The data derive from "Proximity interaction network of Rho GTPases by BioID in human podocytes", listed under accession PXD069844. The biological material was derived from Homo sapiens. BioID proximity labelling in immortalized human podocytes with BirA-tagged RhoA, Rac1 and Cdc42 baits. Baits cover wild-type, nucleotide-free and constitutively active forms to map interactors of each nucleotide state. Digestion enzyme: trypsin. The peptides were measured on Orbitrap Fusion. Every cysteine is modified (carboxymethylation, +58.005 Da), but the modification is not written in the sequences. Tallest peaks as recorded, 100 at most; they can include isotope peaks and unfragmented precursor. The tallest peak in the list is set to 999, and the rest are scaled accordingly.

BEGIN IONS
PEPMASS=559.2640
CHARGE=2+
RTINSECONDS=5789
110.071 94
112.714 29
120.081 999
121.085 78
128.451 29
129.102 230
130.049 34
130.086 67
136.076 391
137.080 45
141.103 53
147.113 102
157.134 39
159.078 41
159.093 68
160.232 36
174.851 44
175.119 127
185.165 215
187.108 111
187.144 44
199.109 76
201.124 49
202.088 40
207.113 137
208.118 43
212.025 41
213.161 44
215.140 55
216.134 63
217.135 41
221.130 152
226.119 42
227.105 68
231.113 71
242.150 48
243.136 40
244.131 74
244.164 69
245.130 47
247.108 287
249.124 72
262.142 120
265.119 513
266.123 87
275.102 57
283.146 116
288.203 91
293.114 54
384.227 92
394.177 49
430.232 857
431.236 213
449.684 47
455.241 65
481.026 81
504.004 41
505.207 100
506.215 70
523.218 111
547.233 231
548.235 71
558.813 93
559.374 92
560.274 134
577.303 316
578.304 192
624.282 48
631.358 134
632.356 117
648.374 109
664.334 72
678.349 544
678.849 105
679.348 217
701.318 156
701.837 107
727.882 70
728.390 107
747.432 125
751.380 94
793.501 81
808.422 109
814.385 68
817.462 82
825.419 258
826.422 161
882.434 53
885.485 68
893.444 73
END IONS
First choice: EYFTFPAS(+27.99)K [strong]
Modified residues: formylation on S8
Formula: C54H72N10O16
Monoisotopic mass: 1116.5128 Da
Intensity explained: 54%
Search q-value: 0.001
Source protein: Afadin (AFDN, P55196)
Location: 1229-1237
Species: Homo sapiens
Neutral mass: 1116.513 Da
Order taken from the database: E1-Y2, P6-A7
Fragment assignments:
F immonium 120.08
F immonium iso1 121.09
y1-18 129.10
y1-17 130.09
Y immonium 136.08
Y immonium iso1 137.08
y1 147.11
internal FP-28 217.14
internal FT-28 221.13
internal FT-18 231.11
y2-18 244.13
internal FP 245.13
internal FT 249.12
y2 262.14
a2 265.12
a2 iso1 266.12
b2-18 275.10
b2 293.11
y4 430.23
y4 iso1 431.24
b4-18 523.22
y5 577.30
y5 iso1 578.30
y6 678.35
y6 iso1 679.35
y7 825.42
y7 iso1 826.42